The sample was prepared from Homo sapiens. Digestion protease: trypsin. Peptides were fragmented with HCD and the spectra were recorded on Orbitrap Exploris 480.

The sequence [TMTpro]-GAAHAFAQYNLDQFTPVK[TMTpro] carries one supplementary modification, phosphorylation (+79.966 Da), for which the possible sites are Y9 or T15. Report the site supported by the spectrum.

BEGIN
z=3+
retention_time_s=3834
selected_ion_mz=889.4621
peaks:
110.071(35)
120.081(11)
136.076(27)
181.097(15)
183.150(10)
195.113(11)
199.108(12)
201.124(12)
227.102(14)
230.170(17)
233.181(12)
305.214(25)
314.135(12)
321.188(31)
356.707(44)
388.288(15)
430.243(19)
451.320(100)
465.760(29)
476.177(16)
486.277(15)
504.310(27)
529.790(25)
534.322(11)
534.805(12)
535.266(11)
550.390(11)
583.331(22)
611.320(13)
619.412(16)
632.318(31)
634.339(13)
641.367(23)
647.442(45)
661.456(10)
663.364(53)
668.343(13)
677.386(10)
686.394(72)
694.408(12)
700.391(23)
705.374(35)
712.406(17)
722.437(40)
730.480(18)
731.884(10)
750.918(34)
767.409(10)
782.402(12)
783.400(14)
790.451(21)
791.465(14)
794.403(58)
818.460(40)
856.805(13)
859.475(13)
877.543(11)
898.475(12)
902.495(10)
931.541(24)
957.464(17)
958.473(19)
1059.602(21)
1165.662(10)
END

The answer is T15, corresponding to [TMTpro]-GAAHAFAQYNLDQFT[Phospho]PVK[TMTpro]. Evidence: b9^2 at 611.320, b10^2 at 668.343 and b12^2 at 782.402. Fits T15. Does not fit Y9.

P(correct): 0.99
Assignments:
mz,ion
451.320,y1
550.390,y2
647.442,y3
504.310,b3
641.367,b4
321.188,b4^2
712.406,b5
356.707,b5^2
859.475,b6
430.243,b6^2
465.760,b7^2
529.790,b8^2
611.320,b9^2
668.343,b10^2
782.402,b12^2
730.480,y4-H3PO4
877.543,y5-H3PO4
856.805,precursor-H3PO4^3
110.071,immonium H
120.081,immonium F
136.076,immonium Y
305.214,intact tag